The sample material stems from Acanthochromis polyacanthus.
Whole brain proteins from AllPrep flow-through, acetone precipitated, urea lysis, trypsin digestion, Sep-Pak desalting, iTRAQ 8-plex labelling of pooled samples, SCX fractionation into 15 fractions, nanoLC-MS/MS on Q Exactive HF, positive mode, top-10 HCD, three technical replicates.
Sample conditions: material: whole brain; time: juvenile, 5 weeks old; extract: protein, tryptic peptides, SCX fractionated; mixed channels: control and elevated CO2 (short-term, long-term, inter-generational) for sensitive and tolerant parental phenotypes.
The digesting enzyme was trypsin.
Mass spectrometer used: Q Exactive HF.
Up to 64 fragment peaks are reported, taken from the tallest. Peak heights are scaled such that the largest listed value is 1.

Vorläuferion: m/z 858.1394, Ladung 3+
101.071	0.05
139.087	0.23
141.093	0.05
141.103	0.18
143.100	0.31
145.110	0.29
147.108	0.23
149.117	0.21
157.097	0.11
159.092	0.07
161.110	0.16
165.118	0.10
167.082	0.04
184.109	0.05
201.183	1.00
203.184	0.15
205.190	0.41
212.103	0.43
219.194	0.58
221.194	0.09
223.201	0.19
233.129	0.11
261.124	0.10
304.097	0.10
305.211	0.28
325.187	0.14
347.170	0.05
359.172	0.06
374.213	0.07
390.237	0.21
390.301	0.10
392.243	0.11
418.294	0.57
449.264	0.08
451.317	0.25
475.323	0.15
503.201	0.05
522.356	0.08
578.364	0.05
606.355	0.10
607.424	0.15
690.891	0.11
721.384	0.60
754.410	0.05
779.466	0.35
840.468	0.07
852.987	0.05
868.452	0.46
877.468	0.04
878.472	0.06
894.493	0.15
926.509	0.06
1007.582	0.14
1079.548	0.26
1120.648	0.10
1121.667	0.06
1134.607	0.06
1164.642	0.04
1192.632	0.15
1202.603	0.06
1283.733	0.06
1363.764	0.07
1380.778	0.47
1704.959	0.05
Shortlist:
1) [iTRAQ8plex]-LGMDFPNLPYLIDGDRK[iTRAQ8plex] | confident
Calculated monoisotopic mass: 2571.3981 Da; Error: -0.7 ppm; Share of listed intensity explained: 52%; Bond coverage: 13 of 16; Protein: glutathione transferase (A0A3Q1EE70); Protein's organism: Acanthochromis polyacanthus; Order not fixed by the main ion series: P6-N7, Y10-L11, G14-D15
Fragment ions: [(184.109, "internal PN-CO"), (212.103, "internal PN"), (233.129, "internal PY-CO"), (261.124, "internal PY"), (304.097, "internal GMD"), (305.211, "cleaved tag"), (325.187, "internal PNL"), (359.172, "internal FPN"), (390.237, "y4 2+"), (390.301, "a1"), (418.294, "b1"), (451.317, "y1"), (475.323, "b2"), (578.364, "a3"), (606.355, "b3"), (607.424, "y2"), (690.891, "y9 2+"), (721.384, "b4"), (779.466, "y4"), (852.987, "y12 2+"), (868.452, "b5"), (877.468, "y5-NH3"), (894.493, "y5"), (926.509, "y13 2+"), (1007.582, "y6"), (1079.548, "b7"), (1164.642, "a8"), (1192.632, "b8"), (1283.733, "y8"), (1380.778, "y9"), (1704.959, "y12")]